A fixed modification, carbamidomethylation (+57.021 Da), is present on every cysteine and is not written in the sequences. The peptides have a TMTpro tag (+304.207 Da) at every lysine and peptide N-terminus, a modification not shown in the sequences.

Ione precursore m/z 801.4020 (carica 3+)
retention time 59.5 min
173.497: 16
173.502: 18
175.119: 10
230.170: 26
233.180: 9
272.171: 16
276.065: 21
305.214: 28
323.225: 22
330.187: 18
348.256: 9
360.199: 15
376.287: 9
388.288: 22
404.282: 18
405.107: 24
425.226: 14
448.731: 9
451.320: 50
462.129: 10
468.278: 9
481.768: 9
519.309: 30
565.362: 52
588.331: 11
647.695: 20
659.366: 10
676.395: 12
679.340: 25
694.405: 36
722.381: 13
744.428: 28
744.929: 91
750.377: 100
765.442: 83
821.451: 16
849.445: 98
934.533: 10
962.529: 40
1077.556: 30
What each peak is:
y1+ +K 451.320
y2+ +N 565.362
y3+ +E 694.405
y4+ +A 765.442
b1+ +V 404.282
b2+ +D 519.309
b3+ +C 679.340
b4+ +A 750.377
b5+ +V 849.445
b6+ +L 962.529
b7+ +D 1077.556
y3-H2O+ 676.395
a1+ 376.287
a4+ 722.381
a5+ 821.451
a6+ 934.533
internal-DC 276.065
internal-DCE 405.107
internal-CEDG 462.129
whole tag 305.214
Proposed peptide: VDCAVLDCEDGVAENK, 99%
Explained intensity: 65% | Bonds covered: 11 of 15 | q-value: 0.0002 | Neutral mass: 2401.184 Da | Order not fixed by the main ion series: C8-V12

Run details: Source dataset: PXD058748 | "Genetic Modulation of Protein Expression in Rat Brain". Material from Rattus norvegicus was analysed. Sample details: material: whole brain. The peptides come from proteins digested with trypsin. Spectra were acquired by HCD fragmentation; the instrument was Orbitrap Fusion.